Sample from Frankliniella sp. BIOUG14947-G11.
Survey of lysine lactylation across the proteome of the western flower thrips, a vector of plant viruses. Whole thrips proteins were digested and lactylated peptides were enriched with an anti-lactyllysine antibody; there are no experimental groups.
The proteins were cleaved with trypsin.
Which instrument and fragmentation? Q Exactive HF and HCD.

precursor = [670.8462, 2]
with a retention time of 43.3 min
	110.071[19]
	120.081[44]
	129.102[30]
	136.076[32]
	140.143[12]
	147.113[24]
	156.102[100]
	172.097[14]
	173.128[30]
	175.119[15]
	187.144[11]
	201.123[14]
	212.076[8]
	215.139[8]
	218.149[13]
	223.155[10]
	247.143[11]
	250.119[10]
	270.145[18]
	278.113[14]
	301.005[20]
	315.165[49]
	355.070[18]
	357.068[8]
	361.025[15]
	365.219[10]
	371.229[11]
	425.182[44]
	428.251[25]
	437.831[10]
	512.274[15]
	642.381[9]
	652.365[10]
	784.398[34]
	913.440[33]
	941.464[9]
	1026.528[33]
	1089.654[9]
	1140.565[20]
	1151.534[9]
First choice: K(lac)NLEGQSFFAK [strong, 90%]
Chemical formula: C61H93N15O19; Monoisotopic mass: 1339.6772 Da; Mass error: +0.5 ppm; Cleavages seen: 7 of 10; Precursor neutral mass: 1339.678 Da; Order not fixed by the main ion series: G5-F8
Labelled peaks: imm. F 120.081 | y(1)-H2O 129.102 | y(1) 147.113 | a(1) 173.128 | y(2)-NH3 201.123 | y(2) 218.149 | b(2) 315.165 | y(3) 365.219 | b(3) 428.251 | y(7) 784.398 | y(8) 913.440 | y(9) 1026.528 | y(10) 1140.565